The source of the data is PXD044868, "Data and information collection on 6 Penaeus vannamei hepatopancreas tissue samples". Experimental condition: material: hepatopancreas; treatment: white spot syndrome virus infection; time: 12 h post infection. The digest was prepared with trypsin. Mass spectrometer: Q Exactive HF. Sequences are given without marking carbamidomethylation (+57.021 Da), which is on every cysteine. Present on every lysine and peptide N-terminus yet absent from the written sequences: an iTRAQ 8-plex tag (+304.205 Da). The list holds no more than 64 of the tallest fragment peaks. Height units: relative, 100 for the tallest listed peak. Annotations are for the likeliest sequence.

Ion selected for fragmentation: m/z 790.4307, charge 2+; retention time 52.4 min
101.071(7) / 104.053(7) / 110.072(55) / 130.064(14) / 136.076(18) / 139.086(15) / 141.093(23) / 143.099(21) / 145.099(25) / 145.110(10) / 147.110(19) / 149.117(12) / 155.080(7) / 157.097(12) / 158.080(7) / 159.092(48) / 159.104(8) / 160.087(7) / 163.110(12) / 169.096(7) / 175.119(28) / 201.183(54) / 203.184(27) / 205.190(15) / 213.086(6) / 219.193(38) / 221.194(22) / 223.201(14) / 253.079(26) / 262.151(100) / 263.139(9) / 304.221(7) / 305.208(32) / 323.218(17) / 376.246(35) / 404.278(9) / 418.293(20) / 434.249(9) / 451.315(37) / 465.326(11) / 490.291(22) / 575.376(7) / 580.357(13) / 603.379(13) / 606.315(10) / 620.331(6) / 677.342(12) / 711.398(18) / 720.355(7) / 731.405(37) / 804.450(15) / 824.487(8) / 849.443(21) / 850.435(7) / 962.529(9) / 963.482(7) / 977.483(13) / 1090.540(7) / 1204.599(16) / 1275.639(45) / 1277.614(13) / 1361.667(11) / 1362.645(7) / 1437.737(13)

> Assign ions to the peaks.
- y1 +R, 175.119
- y2 +S, 262.151
- y6, 731.405
- y8 +MD, 977.483
- y9 +I, 1090.540
- y10 +N, 1204.599
- b1 +A, 376.246
- b2 +N, 490.291
- b3 +I, 603.379
- b5 +MD, 849.443
- b6 +L, 962.529
- a3, 575.376
- immonium Q, 101.071
- immonium M, 104.053

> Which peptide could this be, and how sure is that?
ANIMDLLQDSR 0.90

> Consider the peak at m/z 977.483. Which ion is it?
m/z 977.483 corresponds to y8, i.e. the last 8 residues (MDLLQDSR), charge 1+.